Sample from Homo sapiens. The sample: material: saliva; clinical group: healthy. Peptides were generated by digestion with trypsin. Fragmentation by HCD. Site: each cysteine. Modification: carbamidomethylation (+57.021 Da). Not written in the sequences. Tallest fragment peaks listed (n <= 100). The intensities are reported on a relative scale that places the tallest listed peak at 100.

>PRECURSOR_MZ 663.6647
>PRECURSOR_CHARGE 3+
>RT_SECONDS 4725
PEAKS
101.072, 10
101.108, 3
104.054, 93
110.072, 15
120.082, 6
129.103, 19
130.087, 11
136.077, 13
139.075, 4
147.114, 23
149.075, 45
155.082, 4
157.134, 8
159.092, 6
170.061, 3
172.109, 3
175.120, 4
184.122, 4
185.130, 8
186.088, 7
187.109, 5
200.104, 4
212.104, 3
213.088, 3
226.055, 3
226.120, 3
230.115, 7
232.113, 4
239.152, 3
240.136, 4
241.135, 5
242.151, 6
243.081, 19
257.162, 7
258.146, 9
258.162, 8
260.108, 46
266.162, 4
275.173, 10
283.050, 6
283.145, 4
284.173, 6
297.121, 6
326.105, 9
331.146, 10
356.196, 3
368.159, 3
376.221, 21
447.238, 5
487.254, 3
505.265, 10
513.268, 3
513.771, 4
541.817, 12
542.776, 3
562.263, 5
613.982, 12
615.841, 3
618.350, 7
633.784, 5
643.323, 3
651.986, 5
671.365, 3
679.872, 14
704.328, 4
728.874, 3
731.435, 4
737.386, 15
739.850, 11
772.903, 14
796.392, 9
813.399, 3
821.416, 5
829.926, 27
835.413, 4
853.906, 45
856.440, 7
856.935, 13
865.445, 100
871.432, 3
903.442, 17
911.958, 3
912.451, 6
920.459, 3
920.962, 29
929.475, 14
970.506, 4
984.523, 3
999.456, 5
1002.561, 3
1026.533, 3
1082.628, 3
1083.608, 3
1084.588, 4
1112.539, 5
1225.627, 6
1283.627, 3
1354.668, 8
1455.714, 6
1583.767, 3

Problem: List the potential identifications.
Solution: MQANADQVERDILETQK, 99%

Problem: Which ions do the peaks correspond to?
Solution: [(101.072, "imm(Q)"), (101.108, "imm(K)"), (104.054, "imm(M)"), (129.103, "y(1)-H2O"), (130.087, "y(1)-NH3"), (147.114, "y(1)"), (172.109, "int(QA-CO)"), (186.088, "int(AN)"), (200.104, "int(QA)"), (212.104, "int(TQ-H2O)"), (230.115, "int(TQ)"), (232.113, "a(2)"), (243.081, "b(2)-NH3"), (257.162, "y(2)-H2O"), (258.146, "y(2)-NH3"), (260.108, "b(2)"), (275.173, "y(2)"), (331.146, "b(3)"), (376.221, "y(3)"), (487.254, "y(4)-H2O"), (505.265, "y(4)"), (615.841, "y(10)++"), (618.350, "y(5)"), (671.365, "y(11)-NH3++"), (679.872, "y(11)++"), (728.874, "y(12)-NH3++"), (731.435, "y(6)"), (737.386, "y(12)++"), (772.903, "y(13)++"), (821.416, "y(14)-NH3++"), (829.926, "y(14)++"), (856.440, "y(15)-H2O++"), (856.935, "y(15)-NH3++"), (865.445, "y(15)++"), (920.962, "y(16)-NH3++"), (929.475, "y(16)++"), (1002.561, "y(8)")]

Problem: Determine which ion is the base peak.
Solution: m/z 865.445 = y(15)++; the last 15 residues (ANADQVERDILETQK), charge 2+.